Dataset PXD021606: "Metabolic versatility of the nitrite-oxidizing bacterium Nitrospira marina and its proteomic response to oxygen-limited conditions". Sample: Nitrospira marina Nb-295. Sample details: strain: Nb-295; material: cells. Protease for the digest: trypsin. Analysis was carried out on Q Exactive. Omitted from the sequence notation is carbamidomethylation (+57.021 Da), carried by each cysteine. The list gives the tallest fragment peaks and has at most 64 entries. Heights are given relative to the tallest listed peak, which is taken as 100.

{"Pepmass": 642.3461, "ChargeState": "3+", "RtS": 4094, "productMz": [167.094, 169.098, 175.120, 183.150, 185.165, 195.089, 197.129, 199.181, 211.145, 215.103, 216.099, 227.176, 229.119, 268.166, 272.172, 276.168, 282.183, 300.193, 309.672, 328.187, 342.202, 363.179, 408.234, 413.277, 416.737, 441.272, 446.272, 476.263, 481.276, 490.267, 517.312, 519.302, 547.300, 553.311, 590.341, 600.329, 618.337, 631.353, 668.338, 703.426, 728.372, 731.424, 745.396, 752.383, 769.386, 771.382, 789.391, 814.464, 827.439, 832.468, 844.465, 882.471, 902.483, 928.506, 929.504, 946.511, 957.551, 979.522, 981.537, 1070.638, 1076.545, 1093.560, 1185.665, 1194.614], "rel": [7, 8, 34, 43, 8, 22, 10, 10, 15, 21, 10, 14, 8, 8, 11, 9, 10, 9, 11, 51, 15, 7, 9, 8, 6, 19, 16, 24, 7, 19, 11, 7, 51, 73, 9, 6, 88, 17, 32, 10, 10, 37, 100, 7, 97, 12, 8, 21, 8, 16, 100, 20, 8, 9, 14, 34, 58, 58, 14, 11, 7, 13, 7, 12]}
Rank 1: no confident match